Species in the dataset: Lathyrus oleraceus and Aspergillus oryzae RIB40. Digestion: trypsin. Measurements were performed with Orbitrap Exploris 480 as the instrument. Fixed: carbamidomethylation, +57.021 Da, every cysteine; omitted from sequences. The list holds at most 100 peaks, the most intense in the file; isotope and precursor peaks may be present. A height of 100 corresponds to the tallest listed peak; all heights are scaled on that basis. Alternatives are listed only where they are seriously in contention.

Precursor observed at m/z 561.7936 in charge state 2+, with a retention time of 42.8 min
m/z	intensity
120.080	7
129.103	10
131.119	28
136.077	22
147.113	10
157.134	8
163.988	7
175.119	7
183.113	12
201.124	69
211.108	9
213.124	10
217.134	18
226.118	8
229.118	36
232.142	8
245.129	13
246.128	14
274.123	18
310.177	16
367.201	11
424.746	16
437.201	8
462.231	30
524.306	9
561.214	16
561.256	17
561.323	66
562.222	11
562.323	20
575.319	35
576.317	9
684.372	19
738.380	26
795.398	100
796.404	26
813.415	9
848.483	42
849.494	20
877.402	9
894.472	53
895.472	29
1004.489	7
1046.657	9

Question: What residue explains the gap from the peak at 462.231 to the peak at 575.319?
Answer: The gap comes to 113.088. The residue that fits is leucine or isoleucine (L/I), residue mass 113.084.

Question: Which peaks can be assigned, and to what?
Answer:
175.119: y1 +R
232.142: y2 +G
462.231: y4 +TE
575.319: y5 +L
738.380: y6 +Y
795.398: y7 +G
894.472: y8 +V
229.118: b2 +EV
211.108: b2-H2O
310.177: b3-H2O
367.201: b4-H2O
201.124: a2
136.077: Imm-Y
576.317: y5 isotope
796.404: y7 isotope
895.472: y8 isotope

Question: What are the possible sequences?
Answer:
* EVVGYLTEGR | very strong, 99%

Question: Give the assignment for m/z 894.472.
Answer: The annotation at m/z 894.472 is y8, which stands for the last 8 residues (VGYLTEGR), charge 1+.

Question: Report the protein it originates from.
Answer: DNA, SC005 (AO090005001097, Q2UQU5, Aspergillus oryzae), residues 480 to 489.